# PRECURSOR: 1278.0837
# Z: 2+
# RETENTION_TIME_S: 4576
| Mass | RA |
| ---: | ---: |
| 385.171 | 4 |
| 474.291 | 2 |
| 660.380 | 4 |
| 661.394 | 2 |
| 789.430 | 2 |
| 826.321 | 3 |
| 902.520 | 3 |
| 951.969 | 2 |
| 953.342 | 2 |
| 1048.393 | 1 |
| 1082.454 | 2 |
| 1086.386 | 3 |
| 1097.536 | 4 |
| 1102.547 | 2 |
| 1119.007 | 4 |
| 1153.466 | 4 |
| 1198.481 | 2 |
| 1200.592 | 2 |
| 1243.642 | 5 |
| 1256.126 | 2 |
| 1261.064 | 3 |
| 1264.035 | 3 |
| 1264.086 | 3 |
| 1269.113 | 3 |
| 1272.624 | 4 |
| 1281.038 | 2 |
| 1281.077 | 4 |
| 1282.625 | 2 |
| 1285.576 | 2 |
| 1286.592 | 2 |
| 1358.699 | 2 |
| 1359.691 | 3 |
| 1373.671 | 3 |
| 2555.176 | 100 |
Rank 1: GFDYGNNAMDINPEDIESVN[Deamidated]VLK (0.85)
Modifications: deamidation on N20; Calculated monoisotopic mass: 2554.1533 Da; Precursor mass error: -0.2 ppm; Explained intensity: 11%; Cleavages seen: 6 of 22; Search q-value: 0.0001; From protein: SusC-like TonB-dependent receptor (Fjoh_0403, A5FMY7); Taxon: Flavobacterium johnsoniae; Measured neutral mass: 2554.153 Da
Labelled peaks: 474.291 [y4], 660.380 [y6], 789.430 [y7], 902.520 [y8], 953.342 [b9-NH3], 1198.481 [b11], 1243.642 [y11]

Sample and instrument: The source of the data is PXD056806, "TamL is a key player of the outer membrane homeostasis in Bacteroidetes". Source species: Flavobacterium johnsoniae. The sample: medium: CYE medium. Digestion enzyme: trypsin. Note that the instrument was timsTOF Pro.